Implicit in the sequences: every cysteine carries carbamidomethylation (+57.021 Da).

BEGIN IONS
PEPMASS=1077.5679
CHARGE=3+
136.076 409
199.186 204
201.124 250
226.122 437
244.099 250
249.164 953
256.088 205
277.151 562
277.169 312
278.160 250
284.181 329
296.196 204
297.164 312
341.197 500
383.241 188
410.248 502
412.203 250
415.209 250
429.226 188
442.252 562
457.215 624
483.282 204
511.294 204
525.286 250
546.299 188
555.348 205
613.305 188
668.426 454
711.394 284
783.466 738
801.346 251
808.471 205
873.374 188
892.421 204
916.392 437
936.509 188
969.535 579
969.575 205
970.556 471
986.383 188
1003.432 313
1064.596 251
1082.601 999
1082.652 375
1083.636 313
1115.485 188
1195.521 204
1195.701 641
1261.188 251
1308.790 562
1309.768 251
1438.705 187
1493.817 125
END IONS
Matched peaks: 341.197 [y3 +GHK], 442.252 [y4 +T], 668.426 [y6 +IL], 969.535 [y8 +WD], 1082.601 [y9 +I], 1195.701 [y10 +I], 1308.790 [y11 +I], 277.151 [b2 +YL], 1064.596 [y9-H2O], 249.164 [a2], 457.215 [int(PLMD)], 136.076 [immonium Y]
Leading candidate: YLVTFSPLMDTQDDPQAIIIWDILTGHK (prob. 60%)
Precursor neutral mass: 3229.682 Da

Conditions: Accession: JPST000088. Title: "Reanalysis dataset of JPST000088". The sample comes from Homo sapiens. Enzyme used for proteolysis: trypsin. The spectra were recorded on TripleTOF 5600.